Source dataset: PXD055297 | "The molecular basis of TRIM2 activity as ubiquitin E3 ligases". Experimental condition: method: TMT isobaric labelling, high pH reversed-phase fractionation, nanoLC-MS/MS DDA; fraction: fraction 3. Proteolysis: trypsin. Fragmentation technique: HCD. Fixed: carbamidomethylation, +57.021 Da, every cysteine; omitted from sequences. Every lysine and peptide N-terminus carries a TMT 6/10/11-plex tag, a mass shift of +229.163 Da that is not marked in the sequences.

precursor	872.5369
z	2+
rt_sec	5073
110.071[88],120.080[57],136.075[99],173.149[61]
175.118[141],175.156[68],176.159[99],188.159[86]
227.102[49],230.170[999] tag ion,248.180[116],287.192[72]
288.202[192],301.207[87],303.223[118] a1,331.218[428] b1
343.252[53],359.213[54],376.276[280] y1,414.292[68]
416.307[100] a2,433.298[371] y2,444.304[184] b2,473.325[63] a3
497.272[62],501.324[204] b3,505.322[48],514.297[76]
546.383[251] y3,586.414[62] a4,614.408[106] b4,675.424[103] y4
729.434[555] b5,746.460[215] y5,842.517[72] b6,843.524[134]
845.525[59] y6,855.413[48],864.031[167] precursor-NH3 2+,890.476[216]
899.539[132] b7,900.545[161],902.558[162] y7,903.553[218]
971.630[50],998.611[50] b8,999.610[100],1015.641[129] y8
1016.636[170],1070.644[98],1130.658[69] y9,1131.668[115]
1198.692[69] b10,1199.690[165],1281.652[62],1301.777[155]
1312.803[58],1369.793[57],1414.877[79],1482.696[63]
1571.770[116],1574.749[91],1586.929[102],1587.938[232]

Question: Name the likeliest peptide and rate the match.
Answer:
  TIGLDIGVAEIGK - high

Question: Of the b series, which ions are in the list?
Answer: b1, b2, b3, b4, b5, b6, b7, b8 and b10.

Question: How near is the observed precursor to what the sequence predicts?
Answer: Expected m/z 872.5347; deviation +2.6 ppm.

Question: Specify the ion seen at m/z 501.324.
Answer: Peak m/z 501.324 -> b3: the first 3 residues (TIG), charge 1+.

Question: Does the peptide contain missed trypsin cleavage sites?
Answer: No.